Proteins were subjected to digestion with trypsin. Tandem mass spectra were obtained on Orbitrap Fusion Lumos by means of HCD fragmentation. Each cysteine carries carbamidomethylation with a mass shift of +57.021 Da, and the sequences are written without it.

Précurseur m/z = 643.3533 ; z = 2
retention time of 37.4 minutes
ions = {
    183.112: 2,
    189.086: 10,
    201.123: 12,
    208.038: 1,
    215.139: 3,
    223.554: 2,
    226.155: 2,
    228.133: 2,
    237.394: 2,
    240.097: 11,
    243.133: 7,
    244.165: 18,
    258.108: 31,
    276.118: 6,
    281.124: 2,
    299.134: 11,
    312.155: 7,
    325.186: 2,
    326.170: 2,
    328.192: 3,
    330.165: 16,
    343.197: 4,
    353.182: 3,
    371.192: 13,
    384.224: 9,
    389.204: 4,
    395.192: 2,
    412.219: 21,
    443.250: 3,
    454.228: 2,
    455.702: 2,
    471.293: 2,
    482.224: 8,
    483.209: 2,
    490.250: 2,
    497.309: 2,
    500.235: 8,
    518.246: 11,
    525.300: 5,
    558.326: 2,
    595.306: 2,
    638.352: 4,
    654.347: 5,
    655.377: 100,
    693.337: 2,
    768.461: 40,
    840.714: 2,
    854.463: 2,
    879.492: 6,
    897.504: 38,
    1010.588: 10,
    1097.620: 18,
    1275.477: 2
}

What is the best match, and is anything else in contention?
STSLEIPSNLPK
Posterior probability: 0.99
Competing matches: none close

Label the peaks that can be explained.
y2 244.165, y4 471.293, y5 558.326, y6 655.377, y6^2+ 328.192, y7 768.461, y8 897.504, y9 1010.588, y10 1097.620, b2 189.086, b3 276.118, b4 389.204, b5 518.246, y2-H2O 226.155, y6-NH3 638.352, y8-H2O 879.492, b3-H2O 258.108, b4-H2O 371.192, b5-H2O 500.235, a5 490.250, SL-H2O internal 183.112, SL internal 201.123, LE-CO internal 215.139, NL internal 228.133, LE internal 243.133, PSN-H2O internal 281.124, PSN internal 299.134, SLE-H2O internal 312.155, NLP internal 325.186, SLE internal 330.165, IPSN internal 412.219, SLEI internal 443.250

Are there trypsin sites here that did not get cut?
It has none.

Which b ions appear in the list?
b2, b3, b4 and b5.